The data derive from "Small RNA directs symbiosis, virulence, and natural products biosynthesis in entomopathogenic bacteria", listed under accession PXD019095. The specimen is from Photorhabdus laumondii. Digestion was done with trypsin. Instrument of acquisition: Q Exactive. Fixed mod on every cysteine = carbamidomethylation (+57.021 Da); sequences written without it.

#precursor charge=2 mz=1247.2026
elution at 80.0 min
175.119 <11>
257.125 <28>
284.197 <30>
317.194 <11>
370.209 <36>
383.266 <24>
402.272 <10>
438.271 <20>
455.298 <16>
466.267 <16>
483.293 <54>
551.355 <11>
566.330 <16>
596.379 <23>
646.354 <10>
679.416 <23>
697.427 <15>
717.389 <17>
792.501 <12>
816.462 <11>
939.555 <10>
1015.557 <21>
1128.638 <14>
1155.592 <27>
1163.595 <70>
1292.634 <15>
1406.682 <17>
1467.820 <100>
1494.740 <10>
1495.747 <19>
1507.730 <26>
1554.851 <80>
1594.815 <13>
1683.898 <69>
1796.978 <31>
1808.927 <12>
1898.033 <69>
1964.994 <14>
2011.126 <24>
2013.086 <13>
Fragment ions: 175.12 = y1; 257.13 = b3; 317.19 = y3; 370.21 = b4; 455.30 = a5; 466.27 = b5-NH3; 483.29 = b5; 596.38 = b6; 646.35 = y6; 679.42 = b7-H2O; 697.43 = b7; 717.39 = y7; 792.50 = b8-H2O; 816.46 = y8; 939.56 = b9; 1015.56 = y10; 1128.64 = y11; 1467.82 = y14; 1554.85 = y15; 1683.90 = y16; 1796.98 = y17; 1898.03 = y18; 2011.13 = y19
Interpretation: AGQLLITLESPELLAQVASLEAAR (confidence 0.99)
Intensity explained: 67%
Backbone bonds with an ion: 15 of 23
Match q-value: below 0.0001
Protein match: HlyD family efflux transporter periplasmic adaptor subunit (GPY51_13295, A0A6L9JKC7)
Residues: 63-86
Protein's organism: Photorhabdus laumondii
Measured neutral mass: 2492.391 Da